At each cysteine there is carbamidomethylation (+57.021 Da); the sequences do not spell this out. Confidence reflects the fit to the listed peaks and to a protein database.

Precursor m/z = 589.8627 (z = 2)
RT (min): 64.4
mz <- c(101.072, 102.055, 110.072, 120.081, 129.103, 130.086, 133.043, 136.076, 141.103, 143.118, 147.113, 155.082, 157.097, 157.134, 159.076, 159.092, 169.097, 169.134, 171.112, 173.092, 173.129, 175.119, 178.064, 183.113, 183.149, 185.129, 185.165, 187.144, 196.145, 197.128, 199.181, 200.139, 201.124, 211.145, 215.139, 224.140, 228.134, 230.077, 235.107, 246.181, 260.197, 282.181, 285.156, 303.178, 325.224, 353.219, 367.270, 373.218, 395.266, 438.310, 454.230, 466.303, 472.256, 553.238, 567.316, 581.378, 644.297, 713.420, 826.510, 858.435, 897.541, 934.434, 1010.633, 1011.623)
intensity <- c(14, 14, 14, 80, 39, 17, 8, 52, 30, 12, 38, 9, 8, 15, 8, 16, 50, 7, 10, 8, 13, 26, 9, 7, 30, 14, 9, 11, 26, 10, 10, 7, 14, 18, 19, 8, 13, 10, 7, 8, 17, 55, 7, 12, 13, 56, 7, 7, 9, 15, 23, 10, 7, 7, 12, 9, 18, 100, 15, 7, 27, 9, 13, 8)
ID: LAPALRWVPR (0.85)
Modified residues: none | Chemical formula: C56H91N17O11 | Explained intensity: 31% | Organism: Mus musculus | Observed mass: 1177.711 Da | Order not shown by the fragments: L1-A2, R6-P9
Peak labels:
175.12  y1
713.42  y5
826.51  y6
897.54  y7
185.13  b2
282.18  b3
353.22  b4
466.30  b5
157.13  a2
325.22  a4
438.31  a5
159.09  imm W

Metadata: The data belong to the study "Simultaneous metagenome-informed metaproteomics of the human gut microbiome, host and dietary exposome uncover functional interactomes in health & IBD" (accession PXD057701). Species listed for the study: Homo sapiens and Mus musculus. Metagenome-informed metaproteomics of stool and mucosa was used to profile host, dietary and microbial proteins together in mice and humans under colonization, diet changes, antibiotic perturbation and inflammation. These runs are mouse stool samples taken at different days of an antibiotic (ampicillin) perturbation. Protease for the digest: trypsin. Acquired with HCD fragmentation.